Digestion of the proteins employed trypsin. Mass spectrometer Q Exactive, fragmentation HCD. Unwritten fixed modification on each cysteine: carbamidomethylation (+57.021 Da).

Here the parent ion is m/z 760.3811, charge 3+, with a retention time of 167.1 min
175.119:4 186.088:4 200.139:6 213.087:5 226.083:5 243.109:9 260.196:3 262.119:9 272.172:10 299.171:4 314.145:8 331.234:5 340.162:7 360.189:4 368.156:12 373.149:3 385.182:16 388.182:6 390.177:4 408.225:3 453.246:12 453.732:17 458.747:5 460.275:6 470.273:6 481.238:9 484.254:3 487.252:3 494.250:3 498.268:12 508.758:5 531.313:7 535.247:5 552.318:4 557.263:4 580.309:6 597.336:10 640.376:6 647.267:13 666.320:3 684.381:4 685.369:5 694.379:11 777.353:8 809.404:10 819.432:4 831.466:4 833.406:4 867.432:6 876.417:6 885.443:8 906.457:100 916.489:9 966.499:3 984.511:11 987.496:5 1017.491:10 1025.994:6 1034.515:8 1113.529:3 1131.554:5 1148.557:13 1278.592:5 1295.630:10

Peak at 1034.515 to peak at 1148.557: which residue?
The distance between the peaks is 114.042, which fits the residue mass of asparagine (N), 114.043.

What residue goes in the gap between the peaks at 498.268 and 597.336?
Observed difference: 99.068. Matching residue: valine (V). Residue mass: 99.068.

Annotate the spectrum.
y2 +IK (260.196) | y3 +A (331.234) | y4 +E (460.275) | y5 +A (531.313) | y6 +Y (694.379) | y7 +D (809.404) | y8 +P (906.457) | y8++ (453.732) | y9 +Q (1034.515) | y10 +N (1148.557) | y11 +F (1295.630) | b4 (314.145) | b5 +A (385.182) | b6 +I (498.268) | b7 +V (597.336) | b11 (885.443) | b12 +V (984.511) | y9-NH3 (1017.491) | y9-H2O++ (508.758) | y11-NH3 (1278.592) | b5-NH3 (368.156) | b6-NH3 (481.238) | b7-NH3 (580.309) | b11-H2O (867.432) | b12-H2O (966.499) | a6 (470.273) | internal AN (186.088) | internal PD (213.087) | internal NQ (243.109) | internal FN (262.119) | internal NAI (299.171) | internal NQP (340.162) | internal FNQ (390.177) | internal PDYAEA (647.267)

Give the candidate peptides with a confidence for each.
AGANAIVSGSGVFNQPDYAEAIK [0.99]

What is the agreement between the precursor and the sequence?
The error is -0.7 ppm relative to the theoretical m/z of 760.3816.

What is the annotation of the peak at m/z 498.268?
m/z 498.268: b6, the first 6 residues (AGANAI), charge 1+.

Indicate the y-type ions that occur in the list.
y2, y3, y4, y5, y6, y7, y8, y9, y10 and y11.

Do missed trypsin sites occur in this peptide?
There are none.